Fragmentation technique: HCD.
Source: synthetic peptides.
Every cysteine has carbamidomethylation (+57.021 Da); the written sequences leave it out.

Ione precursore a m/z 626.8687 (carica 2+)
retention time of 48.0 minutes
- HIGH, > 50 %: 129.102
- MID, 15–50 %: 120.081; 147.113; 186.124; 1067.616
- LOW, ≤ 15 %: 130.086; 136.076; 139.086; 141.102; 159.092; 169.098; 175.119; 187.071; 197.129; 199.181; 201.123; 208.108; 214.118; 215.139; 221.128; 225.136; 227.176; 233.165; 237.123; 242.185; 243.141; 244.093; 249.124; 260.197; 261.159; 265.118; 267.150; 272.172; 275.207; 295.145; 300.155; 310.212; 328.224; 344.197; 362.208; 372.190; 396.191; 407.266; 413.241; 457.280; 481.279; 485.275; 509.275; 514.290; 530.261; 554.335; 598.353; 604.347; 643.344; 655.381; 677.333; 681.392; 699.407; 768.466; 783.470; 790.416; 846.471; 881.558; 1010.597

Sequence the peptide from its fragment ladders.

Since the precursor at m/z 626.8687 has charge 2+, its neutral mass is 1251.723 Da.

y series, read from the C-terminus, beginning at water plus a proton (19.018):
y1 147.113: +128.095 = K
y2 260.197: +113.084 = L/I
y3 407.266: +147.069 = F
y4 554.335: +147.069 = F
y5 655.381: +101.046 = T
y6 768.466: +113.085 = L/I
y7 881.558: +113.092 = L/I
y8 1010.597: +129.039 = E
y9 1067.616: +57.019 = G
From the final y ion to the full peptide (MH+): 185.11 = a gap that fits G + K (order open)

Here is the b series, read from the N-terminus and starting from a proton (1.007):
b2 186.124: +185.117 = a gap that fits G + K (order open)
b3 243.141: +57.017 = G
b4 372.190: +129.049 = E
b5 485.275: +113.085 = L/I
b6 598.353: +113.078 = L/I
b7 699.407: +101.054 = T
b8 846.471: +147.064 = F
Mass difference, last b ion to MH+ minus H2O: 388.25 = an unassigned stretch

The steps fix <185.117>GELLTFFLK, where a mass stands for residues that they leave open. Mass does not tell L from I, so L stands for either.

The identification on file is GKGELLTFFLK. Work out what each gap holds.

Gap 185.117 -> GK (185.116)
Calculated mass 1251.723 Da; observed 1251.723 Da.

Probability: 99%
What each peak is: 129.102 = y1-H2O | 120.081 = imm(F) | 186.124 = b2 | 147.113 = y1 | 1067.616 = y9 | 260.197 = y2 | 407.266 = y3 | 130.086 = y1-NH3 | 655.381 = y5 | 300.155 = int GEL | 396.191 = int TFF | 554.335 = y4 | 169.098 = b2-NH3 | 768.466 = y6 | 249.124 = int TF | 881.558 = y7 | 344.197 = int LTF-H2O | 509.275 = int LTFF | 199.181 = int LL-CO | 215.139 = int LT | 227.176 = int LL | 295.145 = int FF | 457.280 = a5 | 846.471 = b8 | 598.353 = b6 | 233.165 = int FL-CO | 372.190 = b4 | 261.159 = int FL | 187.071 = int GE | 243.141 = b3 | 328.224 = int LLT | 267.150 = int FF-CO | 225.136 = b3-H2O | 242.185 = y2-H2O | 485.275 = b5 | 310.212 = int LLT-H2O | 1010.597 = y8 | 413.241 = int GELL | 197.129 = int LT-H2O | 681.392 = b7-H2O | 699.407 = b7 | 221.128 = int TF-CO | 362.208 = int LTF